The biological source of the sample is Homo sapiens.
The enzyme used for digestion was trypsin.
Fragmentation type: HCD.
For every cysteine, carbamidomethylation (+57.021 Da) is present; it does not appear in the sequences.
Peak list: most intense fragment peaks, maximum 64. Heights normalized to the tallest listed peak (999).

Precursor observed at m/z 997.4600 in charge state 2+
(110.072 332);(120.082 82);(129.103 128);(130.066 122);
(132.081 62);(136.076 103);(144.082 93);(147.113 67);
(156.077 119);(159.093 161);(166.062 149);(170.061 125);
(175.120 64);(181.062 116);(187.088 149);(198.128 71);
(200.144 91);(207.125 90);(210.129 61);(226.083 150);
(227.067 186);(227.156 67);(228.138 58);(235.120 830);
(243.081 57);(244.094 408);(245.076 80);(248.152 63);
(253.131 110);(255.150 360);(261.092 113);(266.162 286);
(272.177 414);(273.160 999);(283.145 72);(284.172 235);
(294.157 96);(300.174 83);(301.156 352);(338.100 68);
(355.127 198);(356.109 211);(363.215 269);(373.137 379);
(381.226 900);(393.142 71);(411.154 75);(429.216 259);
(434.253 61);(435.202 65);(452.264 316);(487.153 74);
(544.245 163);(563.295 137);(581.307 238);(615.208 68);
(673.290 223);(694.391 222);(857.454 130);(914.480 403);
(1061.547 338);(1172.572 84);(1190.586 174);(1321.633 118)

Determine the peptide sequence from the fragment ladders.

A neutral mass of 1992.905 Da follows from the precursor at m/z 997.4600 with charge 2+.

Here is the y series, read from the C-terminus and starting from water plus a proton (19.018):
y1 147.113: +128.095 = K
y2 284.172: +137.059 = H
y3 381.226: +97.054 = P
y4 452.264: +71.038 = A
y5 581.307: +129.043 = E
y6 694.391: +113.084 = L/I
y7 857.454: +163.063 = Y
y8 914.480: +57.026 = G
y9 1061.547: +147.067 = F
y10 1190.586: +129.039 = E
y11 1321.633: +131.047 = M
From the last y ion to the whole peptide (MH+): 672.28 = a gap that this step does not resolve

b series (read from the N-terminus; start 1.007, a proton):
b2 300.174: +299.167 = perhaps L/I + W (order unknown)
b3 429.216: +129.042 = a mass that would fit E
b4 544.245: +115.029 = D
b5 673.290: +129.045 = E

The steps fix {299.167}{129.042}DEMEFGYLEAPHK, where a mass stands for residues that they leave open. L is written for L/I.

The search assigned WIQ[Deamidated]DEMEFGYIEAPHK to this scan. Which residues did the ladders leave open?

- WI: calculated 299.163, observed 299.167
- Q[Deamidated]: calculated 129.043, observed 129.042
Total: 1992.893 Da calculated, 1992.905 Da from the precursor.

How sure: 0.99
Interpreted peaks:
imm H 110.072
imm F 120.082
y(1)-H2O 129.103
imm Y 136.076
y(1) 147.113
imm W 159.093
internal-PH-CO 207.125
internal-PH 235.120
internal-EM-H2O 243.081
internal-Q[Deamidated]D 245.076
internal-EM 261.092
y(2)-H2O 266.162
a(2) 272.177
y(2) 284.172
b(2) 300.174
y(3)-H2O 363.215
y(3) 381.226
b(3) 429.216
y(4)-H2O 434.253
internal-EAPH 435.202
y(4) 452.264
b(4) 544.245
y(5)-H2O 563.295
y(5) 581.307
b(5) 673.290
y(6) 694.391
y(7) 857.454
y(8) 914.480
y(9) 1061.547
y(10)-H2O 1172.572
y(10) 1190.586
y(11) 1321.633